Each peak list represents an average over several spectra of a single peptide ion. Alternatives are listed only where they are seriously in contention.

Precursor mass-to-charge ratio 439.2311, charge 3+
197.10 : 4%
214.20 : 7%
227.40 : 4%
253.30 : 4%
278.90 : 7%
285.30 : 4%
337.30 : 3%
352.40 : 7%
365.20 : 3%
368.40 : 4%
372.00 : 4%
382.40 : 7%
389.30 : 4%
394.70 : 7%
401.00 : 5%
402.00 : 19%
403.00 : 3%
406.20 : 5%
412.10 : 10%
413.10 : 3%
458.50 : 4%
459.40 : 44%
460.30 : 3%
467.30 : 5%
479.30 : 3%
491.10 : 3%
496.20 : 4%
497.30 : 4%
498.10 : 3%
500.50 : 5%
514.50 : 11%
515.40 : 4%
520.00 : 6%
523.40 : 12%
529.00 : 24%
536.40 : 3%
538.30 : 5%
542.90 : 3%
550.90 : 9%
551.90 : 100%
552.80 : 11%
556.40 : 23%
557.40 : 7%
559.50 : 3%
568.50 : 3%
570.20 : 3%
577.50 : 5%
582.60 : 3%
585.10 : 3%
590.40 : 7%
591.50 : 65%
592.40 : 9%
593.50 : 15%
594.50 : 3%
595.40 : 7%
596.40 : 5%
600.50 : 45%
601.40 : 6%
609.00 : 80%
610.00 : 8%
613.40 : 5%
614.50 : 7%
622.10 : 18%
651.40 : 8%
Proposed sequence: VNGQDVM[Oxidation]PGVRK, probability 99%
Modifications: oxidation on M7; Calculated monoisotopic mass: 1314.6714 Da; Share of listed intensity explained: 44%; Source protein: Glucose-6-phosphate isomerase (pgi1, P78917); Residues: 118-129; Protein's organism: Schizosaccharomyces pombe; Order not fixed by the main ion series: Q4-D5, G9-K12
Ions assigned:
b2: 214.20
y7++: 402.00
y4: 459.40
y4 13C: 460.30
y9-H2O++: 514.50
y9++: 523.40
y10++: 551.90
y5: 556.40
y5 13C: 557.40
y11++: 609.00
b6: 613.40

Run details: The sample was sourced from Schizosaccharomyces pombe. Ions fragmented via CID. The fragment scans are low resolution (about ±0.5 m/z).